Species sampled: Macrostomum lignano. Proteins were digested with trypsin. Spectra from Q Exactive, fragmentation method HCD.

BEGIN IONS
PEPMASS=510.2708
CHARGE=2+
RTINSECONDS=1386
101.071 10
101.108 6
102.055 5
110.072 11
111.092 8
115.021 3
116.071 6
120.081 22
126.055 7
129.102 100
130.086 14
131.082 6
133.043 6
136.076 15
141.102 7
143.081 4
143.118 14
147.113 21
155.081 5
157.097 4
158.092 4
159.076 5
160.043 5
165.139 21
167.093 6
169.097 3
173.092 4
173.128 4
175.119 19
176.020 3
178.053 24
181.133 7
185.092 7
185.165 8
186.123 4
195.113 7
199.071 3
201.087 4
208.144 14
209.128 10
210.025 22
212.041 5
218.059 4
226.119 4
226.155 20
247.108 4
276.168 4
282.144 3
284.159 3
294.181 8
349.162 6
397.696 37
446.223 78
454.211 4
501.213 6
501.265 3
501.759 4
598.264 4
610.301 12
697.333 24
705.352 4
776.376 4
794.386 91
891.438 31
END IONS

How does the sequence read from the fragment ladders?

Precursor m/z 510.2708 at 2+ works out to 1018.527 Da neutral mass.

y ions, from the C-terminus, starting at water plus a proton (19.018):
y1 147.113: +128.095 = K
y2 294.181: +147.068 = F
y3 454.211: +160.030 = C(+57.02)
y? 610.301: +156.090 = possibly R, or G + V (order not shown)
y? 697.333: +87.032 = S
y? 794.386: +97.053 = P
y? 891.438: +97.052 = P
MH+ minus the last y ion: 128.10 = K

The steps fix KPPS(156.090 Da)C[Carbamidomethyl]FK, where a mass stands for residues that they leave open.

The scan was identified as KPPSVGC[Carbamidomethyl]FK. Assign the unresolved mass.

156.090: VG, 156.090 by calculation
Total: 1018.527 Da calculated, 1018.527 Da from the precursor.

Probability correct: 99%
Fragment ions:
mz,ion
129.102,y1-H2O+
794.386,y7+
446.223,y8++
397.696,y7++
891.438,y8+
697.333,y6+
120.081,immonium F
147.113,y1+
226.155,b2+
208.144,b2-H2O+
130.086,y1-NH3+
610.301,y5+
209.128,b2-NH3+
294.181,y2+
185.092,PS internal
195.113,PP internal
101.108,a1+
501.213,PSVGC[Carbamidomethyl] internal
133.043,immonium C(cam)
454.211,y3+
218.059,GC[Carbamidomethyl] internal
501.759,precursor-NH3++
598.264,PPSVGC[Carbamidomethyl] internal
776.376,y7-H2O+
157.097,VG internal
276.168,y2-H2O+
501.265,precursor-H2O++
284.159,PSV internal
282.144,PPS internal